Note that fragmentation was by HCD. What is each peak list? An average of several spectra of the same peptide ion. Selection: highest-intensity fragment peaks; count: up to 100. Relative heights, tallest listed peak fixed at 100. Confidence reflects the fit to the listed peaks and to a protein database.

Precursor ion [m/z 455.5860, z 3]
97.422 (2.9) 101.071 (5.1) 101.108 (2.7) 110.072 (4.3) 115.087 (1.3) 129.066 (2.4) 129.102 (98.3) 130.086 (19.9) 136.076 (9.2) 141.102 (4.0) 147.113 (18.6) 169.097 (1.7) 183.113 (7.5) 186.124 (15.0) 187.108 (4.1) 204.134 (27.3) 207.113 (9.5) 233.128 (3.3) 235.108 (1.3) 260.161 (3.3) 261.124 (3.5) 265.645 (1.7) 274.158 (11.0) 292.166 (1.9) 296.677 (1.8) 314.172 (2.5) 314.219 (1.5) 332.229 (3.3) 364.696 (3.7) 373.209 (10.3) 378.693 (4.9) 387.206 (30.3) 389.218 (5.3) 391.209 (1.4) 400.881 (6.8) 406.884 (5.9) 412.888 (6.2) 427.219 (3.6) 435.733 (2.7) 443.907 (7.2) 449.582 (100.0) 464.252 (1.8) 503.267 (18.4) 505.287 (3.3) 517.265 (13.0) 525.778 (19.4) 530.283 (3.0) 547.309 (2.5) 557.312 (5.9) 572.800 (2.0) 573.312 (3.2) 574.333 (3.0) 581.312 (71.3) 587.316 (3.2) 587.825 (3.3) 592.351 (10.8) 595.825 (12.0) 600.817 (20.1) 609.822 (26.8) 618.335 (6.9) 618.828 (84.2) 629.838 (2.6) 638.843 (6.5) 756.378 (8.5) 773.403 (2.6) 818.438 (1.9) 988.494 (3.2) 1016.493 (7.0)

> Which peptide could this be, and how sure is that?
AYRRPEPYKGK
Reliability: firm, 99%

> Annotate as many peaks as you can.
147.113,y1
204.134,y2
332.229,y3
592.351,y5
296.677,y5(2+)
818.438,y7
235.108,b2
391.209,b3
547.309,b4
274.158,b4(2+)
773.403,b6
387.206,b6(2+)
435.733,b7(2+)
517.265,b8(2+)
581.312,b9(2+)
609.822,b10(2+)
129.102,y1-H2O
130.086,y1-NH3
186.124,y2-H2O
187.108,y2-NH3
314.219,y3-H2O
557.312,y9-NH3(2+)
638.843,y10-NH3(2+)
530.283,b4-NH3
265.645,b4-NH3(2+)
314.172,b5-NH3(2+)
756.378,b6-NH3
378.693,b6-NH3(2+)
427.219,b7-NH3(2+)
1016.493,b8-NH3
572.800,b9-NH3(2+)
600.817,b10-H2O(2+)
207.113,a2
449.582,parent-H2O(3+)
233.128,int PY-CO
261.124,int PY
292.166,int YK
389.218,int PYK
101.108,immonium K
136.076,immonium Y

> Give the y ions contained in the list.
y1, y2, y3, y5 and y7.

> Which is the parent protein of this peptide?
Large ribosomal subunit protein uL6 (rplF, P0AG55), residues 150 to 160.